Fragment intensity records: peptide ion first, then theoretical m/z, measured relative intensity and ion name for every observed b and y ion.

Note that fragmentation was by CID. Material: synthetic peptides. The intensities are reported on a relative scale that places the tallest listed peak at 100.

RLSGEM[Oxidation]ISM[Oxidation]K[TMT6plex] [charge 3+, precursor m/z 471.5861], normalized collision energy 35
262.1592	15	y2^2
270.1924	3	b2
272.1479	2	b5^2
305.6752	53	y3^2
345.6656	26	b6^2
357.2245	4	b3
362.2173	26	y4^2
376.2757	55	y1
402.2076	33	b7^2
414.2459	7	b4
435.7350	31	y5^2
445.7237	100	b8^2
500.2563	2	y6^2
519.2413	14	b9^2
523.3112	74	y2
528.7670	6	y7^2
543.2885	8	b5
572.2830	4	y8^2
610.3431	59	y3
628.8250	7	y9^2
690.3239	43	b6
723.4272	5	y4
803.4080	31	b7
890.4400	6	b8

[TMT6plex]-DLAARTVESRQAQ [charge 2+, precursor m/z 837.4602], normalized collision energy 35
345.1971	4	b1
458.2812	1	b2
529.3184	3	b3
543.3113	2	b8^2
573.3047	1	y10^2
589.3052	26	y5
600.3555	2	b4
608.8233	1	y11^2
665.3653	100	y12^2
718.3478	1	y6
728.9071	4	b11^2
756.4565	10	b5
764.4257	17	b12^2
817.4163	2	y7
918.4639	4	y8
956.5726	2	b7
1085.6152	24	b8
1329.7234	1	y12

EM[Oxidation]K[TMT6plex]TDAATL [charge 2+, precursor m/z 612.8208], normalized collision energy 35
233.1496	6	y2
277.0853	1	b2
304.1867	3	y3
368.1991	2	b4^2
375.2238	2	y4
425.7125	6	b5^2
461.2311	4	b6^2
474.7818	2	y7^2
490.2508	4	y5
496.7496	21	b7^2
547.2735	100	b8^2
548.2995	31	y8^2
591.2985	50	y6
634.3431	3	b3
735.3909	2	b4
850.4178	4	b5
921.4549	4	b6
948.5563	2	y7
992.4920	9	b7

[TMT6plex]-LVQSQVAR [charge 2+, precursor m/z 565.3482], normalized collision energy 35
175.1190	24	y1
246.1561	4	y2
343.2543	53	b1
344.6905	6	y6^2
345.2245	4	y3
394.2247	2	y7^2
442.3227	60	b2
473.2831	9	y4
560.3151	16	y5
570.3813	26	b3
657.4133	14	b4
688.3737	46	y6
785.4719	72	b5
787.4421	100	y7
884.5403	52	b6
955.5774	73	b7

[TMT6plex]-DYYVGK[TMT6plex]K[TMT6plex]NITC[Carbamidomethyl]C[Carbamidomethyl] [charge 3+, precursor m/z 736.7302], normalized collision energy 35
339.0791	7	y2
345.1971	26	b1
440.1268	5	y3
508.2605	13	b2
553.2109	66	y4
592.8394	16	b6^2
667.2538	4	y5
671.3238	41	b3
691.3884	14	y7^2
719.8992	33	y8^2
769.4333	21	y9^2
770.3922	33	b4
771.4684	26	b7^2
827.4137	11	b5
828.4899	38	b8^2
850.9650	25	y10^2
885.0319	28	b9^2
932.4967	100	y11^2
935.5557	20	b10^2
1015.5710	4	b11^2
1024.5117	13	y6
1184.6716	3	b6
1381.7697	3	y7
1438.7910	4	y8